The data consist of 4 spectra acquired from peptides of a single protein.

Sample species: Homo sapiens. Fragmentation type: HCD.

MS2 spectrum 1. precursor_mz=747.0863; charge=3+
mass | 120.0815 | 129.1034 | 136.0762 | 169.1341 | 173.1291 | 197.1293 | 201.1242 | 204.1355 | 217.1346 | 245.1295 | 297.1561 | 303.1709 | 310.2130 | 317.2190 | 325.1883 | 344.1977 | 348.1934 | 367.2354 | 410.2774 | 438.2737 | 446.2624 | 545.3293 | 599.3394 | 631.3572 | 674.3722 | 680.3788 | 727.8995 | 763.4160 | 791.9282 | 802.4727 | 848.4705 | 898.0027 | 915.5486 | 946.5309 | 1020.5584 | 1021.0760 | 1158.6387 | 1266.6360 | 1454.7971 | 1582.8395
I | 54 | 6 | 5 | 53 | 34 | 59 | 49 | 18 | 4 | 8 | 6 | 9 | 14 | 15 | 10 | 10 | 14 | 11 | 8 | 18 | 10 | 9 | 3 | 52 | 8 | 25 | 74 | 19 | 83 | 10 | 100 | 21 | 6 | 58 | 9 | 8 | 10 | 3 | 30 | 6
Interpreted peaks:
y2 +GK: 204.1355
y3 +I: 317.2190
y4 +E: 446.2624
y5 +V: 545.3293
y6 +E: 674.3722
y7 +K: 802.4727
y8 +I: 915.5486
y10 +NE: 1158.6387
y13 +PAQ: 1454.7971
y13(2+): 727.8995
y14(2+) +A: 763.4160
y15 +G: 1582.8395
y15(2+): 791.9282
y16(2+) +I: 848.4705
y17(2+) +V: 898.0027
y18(2+) +P: 946.5309
y18(3+): 631.3572
y19(3+) +F: 680.3788
b2 +SL: 201.1242
b3 +F: 348.1934
y1-H2O: 129.1034
a2: 173.1291
internal PV-CO: 169.1341
internal PV: 197.1293
internal FP-CO: 217.1346
internal FP: 245.1295
internal PAQ: 297.1561
internal PVI: 310.2130
internal FPV: 344.1977
internal PVIG: 367.2354
internal PVIGA: 438.2737
F immonium: 120.0815
Candidates, best first:
  SLFPVIGAPAQNEIKEVEIGK | high, 99%

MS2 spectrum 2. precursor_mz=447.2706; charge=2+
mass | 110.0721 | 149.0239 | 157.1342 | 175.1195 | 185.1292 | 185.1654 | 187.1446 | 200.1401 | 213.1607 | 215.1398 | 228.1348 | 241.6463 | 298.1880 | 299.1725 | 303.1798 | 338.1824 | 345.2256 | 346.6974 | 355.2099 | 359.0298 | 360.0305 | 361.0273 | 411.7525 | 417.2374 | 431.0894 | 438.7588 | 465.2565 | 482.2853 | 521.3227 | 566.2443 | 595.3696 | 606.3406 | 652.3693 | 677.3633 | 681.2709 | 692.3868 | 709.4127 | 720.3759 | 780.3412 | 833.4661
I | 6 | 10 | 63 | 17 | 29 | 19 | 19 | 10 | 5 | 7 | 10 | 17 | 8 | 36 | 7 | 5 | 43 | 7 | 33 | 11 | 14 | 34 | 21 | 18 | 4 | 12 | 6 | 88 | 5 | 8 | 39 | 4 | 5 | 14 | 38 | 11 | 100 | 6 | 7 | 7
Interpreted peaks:
y1 +R: 175.1195
y3 +GL: 345.2256
y4 +H: 482.2853
y4(2+): 241.6463
y5 +L: 595.3696
y5(2+): 298.1880
y6 +N: 709.4127
y6(2+): 355.2099
y7(2+) +L: 411.7525
b2 +AL: 185.1292
b3 +N: 299.1725
b6 +LHG: 606.3406
y4-NH3: 465.2565
y6-NH3: 692.3868
y6-NH3(2+): 346.6974
a2: 157.1342
parent-NH3(2+): 438.7588
internal LN-CO: 200.1401
internal LN: 228.1348
H immonium: 110.0721
Candidates, best first:
  ALNLHGLR | high, 99%

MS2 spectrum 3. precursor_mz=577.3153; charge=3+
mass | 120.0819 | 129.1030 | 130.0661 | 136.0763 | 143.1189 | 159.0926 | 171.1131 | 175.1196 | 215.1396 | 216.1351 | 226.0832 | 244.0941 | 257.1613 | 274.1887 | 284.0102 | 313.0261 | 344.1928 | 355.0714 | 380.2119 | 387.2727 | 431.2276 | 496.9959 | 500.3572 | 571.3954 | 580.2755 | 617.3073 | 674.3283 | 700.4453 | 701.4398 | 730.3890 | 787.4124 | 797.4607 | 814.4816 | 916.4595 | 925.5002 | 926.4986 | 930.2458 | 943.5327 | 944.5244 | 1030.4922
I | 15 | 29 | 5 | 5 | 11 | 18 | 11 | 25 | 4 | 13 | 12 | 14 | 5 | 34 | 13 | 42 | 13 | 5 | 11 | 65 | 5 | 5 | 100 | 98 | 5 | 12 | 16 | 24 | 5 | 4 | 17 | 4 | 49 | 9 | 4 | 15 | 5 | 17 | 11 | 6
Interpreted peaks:
y1 +R: 175.1196
y2 +V: 274.1887
y3 +I: 387.2727
y4 +L: 500.3572
y5 +A: 571.3954
y7 +NE: 814.4816
y8 +E: 943.5327
b2 +SK: 216.1351
b3 +Q: 344.1928
b4 +S: 431.2276
b5 +W: 617.3073
b6 +G: 674.3283
b7 +L: 787.4124
b8 +E: 916.4595
b9 +N: 1030.4922
b10(2+) +E: 580.2755
y2-NH3: 257.1613
y7-NH3: 797.4607
y8-NH3: 926.4986
internal GL-CO: 143.1189
internal GL: 171.1131
internal EN-H2O: 226.0832
internal EN: 244.0941
W immonium: 159.0926
Candidates, best first:
  SKQSWGLENEALIVR | high, 99%

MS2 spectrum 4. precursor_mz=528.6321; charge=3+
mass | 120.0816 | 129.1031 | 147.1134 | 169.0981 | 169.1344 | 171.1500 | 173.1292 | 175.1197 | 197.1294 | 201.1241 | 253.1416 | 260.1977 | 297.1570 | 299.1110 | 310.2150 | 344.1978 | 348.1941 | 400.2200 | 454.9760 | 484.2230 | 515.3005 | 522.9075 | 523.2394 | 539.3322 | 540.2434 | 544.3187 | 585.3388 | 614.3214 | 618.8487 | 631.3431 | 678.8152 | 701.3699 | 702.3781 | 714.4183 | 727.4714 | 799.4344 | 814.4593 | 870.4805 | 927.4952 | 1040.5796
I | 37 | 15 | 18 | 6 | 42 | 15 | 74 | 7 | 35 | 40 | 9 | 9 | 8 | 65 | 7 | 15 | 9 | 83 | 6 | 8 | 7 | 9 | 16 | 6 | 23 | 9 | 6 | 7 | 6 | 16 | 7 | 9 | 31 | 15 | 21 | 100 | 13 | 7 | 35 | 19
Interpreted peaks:
y1 +K: 147.1134
y2 +I: 260.1977
y5 +QNE: 631.3431
y6 +A: 702.3781
y7 +P: 799.4344
y7(2+): 400.2200
y8 +A: 870.4805
y9 +G: 927.4952
y10 +I: 1040.5796
y12(2+) +PV: 618.8487
b2 +SL: 201.1241
b3 +F: 348.1941
b5 +PV: 544.3187
b7 +IG: 714.4183
y1-H2O: 129.1031
y5-NH3: 614.3214
a2: 173.1292
internal AP: 169.0981
internal PV-CO: 169.1344
internal PV: 197.1294
internal PAQ: 297.1570
internal PVI: 310.2150
internal FPV: 344.1978
internal PAQNE: 540.2434
F immonium: 120.0816
Candidates, best first:
  SLFPVIGAPAQNEIK | high, 99%

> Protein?
Interleukin-1 receptor-like 1 (IL1RL1, Q01638).

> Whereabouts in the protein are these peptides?
SKQSWGLENEALIVR (21-35), SLFPVIGAPAQNEIK (209-223), SLFPVIGAPAQNEIKEVEIGK (209-229), ALNLHGLR (305-312).

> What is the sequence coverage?
44 out of 556 residues (8%).